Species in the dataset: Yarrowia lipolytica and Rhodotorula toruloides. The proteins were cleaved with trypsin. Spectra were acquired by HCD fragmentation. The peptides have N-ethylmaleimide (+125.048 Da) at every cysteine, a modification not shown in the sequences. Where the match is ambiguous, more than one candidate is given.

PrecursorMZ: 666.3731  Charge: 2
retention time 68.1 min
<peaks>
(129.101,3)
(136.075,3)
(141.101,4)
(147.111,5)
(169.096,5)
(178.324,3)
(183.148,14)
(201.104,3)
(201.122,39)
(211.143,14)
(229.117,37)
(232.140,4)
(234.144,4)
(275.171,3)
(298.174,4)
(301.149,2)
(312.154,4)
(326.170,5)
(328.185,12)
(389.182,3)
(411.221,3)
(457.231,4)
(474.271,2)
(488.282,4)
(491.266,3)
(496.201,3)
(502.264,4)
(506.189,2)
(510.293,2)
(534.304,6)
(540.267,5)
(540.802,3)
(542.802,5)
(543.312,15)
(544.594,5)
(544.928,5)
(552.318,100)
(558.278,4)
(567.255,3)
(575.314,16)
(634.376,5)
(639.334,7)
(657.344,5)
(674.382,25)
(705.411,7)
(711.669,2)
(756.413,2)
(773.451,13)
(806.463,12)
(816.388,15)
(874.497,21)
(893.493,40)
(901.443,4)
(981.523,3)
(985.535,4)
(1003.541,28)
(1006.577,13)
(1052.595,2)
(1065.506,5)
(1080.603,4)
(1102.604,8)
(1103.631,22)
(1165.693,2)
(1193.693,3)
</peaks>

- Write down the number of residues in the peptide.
  Number of residues: 13.

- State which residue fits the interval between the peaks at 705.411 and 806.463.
  The two peaks differ by 101.052; this matches threonine (T), residue mass 101.048.

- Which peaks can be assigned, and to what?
  552.32 -> y11++, 893.49 -> y9, 201.12 -> a2, 229.12 -> b2, 1103.63 -> y11, 543.31 -> y11-H2O++, 183.15 -> int LP-CO, 211.14 -> int LP, 1006.58 -> y10, 806.46 -> y8, 705.41 -> y7, 634.38 -> y6, 326.17 -> b3, 147.11 -> y1, 234.14 -> y2, 298.17 -> a3, 1080.60 -> b11-H2O, 981.52 -> b10-H2O, 129.10 -> y1-H2O

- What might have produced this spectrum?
  1) DLPLSTATSIVSK [99%]

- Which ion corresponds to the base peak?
  The peak at m/z 552.318 comes from y11++, that is, the last 11 residues (PLSTATSIVSK), charge 2+.